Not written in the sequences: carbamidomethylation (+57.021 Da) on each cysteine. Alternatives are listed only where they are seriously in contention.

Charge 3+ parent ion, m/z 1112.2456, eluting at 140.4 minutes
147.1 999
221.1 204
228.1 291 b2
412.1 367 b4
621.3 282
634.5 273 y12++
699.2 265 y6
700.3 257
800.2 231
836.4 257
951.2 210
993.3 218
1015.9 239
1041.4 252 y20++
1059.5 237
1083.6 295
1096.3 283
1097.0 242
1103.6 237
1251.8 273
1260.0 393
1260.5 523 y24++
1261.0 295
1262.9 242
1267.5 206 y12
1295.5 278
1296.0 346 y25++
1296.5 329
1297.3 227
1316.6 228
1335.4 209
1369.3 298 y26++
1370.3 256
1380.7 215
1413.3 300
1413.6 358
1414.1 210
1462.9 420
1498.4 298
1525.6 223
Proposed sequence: NILAVSFAPLVQPSKNDN[Deamidated]GTPDSVGLPPCAVR
Confidence: 0.30
Alternative assignments: NILAVSFAPLVQPSKN[Deamidated]DNGTPDSVGLPPCAVR - 0.05
Same sequence; the site is what is uncertain.
Measured neutral mass: 3333.715 Da

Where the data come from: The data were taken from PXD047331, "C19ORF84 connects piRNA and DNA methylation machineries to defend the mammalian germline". The analysed material came from Mus musculus. Protease: trypsin. Data were collected with HCD fragmentation on Orbitrap Fusion Lumos. Fragments were measured at unit resolution, so match them within 0.5 m/z.